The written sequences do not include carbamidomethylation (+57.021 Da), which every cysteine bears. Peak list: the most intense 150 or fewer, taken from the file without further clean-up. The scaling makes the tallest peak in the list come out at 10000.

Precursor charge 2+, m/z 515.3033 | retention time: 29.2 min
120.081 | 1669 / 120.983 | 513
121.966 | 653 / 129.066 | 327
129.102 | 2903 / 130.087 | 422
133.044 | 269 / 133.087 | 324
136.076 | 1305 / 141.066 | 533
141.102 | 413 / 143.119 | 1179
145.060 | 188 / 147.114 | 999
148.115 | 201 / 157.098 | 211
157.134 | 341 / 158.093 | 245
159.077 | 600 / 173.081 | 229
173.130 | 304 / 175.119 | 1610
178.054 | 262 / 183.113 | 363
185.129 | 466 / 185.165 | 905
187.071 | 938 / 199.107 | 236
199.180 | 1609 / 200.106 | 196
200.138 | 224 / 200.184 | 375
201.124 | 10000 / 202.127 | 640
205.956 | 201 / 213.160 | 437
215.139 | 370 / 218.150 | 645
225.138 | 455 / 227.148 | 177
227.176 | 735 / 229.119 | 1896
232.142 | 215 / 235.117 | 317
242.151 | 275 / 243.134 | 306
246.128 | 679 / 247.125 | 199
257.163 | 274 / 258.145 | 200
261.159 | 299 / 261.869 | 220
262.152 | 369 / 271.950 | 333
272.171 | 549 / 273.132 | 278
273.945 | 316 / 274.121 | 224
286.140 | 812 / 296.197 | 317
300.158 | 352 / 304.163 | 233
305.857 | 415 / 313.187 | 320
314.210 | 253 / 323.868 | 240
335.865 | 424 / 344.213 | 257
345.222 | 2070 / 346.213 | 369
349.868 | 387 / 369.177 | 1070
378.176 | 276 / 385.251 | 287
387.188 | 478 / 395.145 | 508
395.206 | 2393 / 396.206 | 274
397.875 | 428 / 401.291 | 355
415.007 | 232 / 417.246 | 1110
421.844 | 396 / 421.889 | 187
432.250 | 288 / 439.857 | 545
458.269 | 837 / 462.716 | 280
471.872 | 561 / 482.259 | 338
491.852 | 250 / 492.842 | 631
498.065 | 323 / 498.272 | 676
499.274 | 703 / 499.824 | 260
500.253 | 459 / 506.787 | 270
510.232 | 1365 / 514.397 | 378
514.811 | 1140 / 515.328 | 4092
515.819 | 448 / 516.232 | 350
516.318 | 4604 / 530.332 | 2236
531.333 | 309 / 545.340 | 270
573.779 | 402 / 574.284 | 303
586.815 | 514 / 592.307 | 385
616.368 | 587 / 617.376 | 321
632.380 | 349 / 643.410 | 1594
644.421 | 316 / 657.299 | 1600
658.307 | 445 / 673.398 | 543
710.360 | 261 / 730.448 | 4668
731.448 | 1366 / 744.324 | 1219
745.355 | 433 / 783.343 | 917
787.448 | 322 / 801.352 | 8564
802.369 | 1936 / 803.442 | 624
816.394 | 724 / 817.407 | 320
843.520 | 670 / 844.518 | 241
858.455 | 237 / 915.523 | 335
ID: ADISIIAQAK (99%)
PTMs: none
Cleavages seen: 8 of 9
Neutral mass: 1028.592 Da
Interpreted peaks:
* 201.12 = y2-NH3+
* 730.45 = y7+
* 129.10 = y1-H2O+
* 530.33 = y5+
* 643.41 = y6+
* 731.45 = y7+ 13C
* 417.25 = y4+
* 369.18 = b4-H2O+
* 147.11 = y1+
* 187.07 = b2+
* 843.52 = y8+
* 218.15 = y2+
* 202.13 = y2-NH3+ 13C
* 159.08 = a2+
* 387.19 = b4+
* 130.09 = y1-NH3+
* 346.21 = y3+
* 300.16 = b3+
* 482.26 = b5-H2O+
* 313.19 = internal IAQ
* 296.20 = internal ISI-H2O
* 531.33 = y5+ 13C
* 506.79 = precursor-NH3++
* 314.21 = internal ISI
* 844.52 = y8+ 13C
* 200.14 = y2-H2O+
* 148.12 = y1+ 13C

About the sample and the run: The protein sample was treated with trypsin for digestion. Fragmentation was carried out by HCD, with LTQ Orbitrap Elite as the instrument.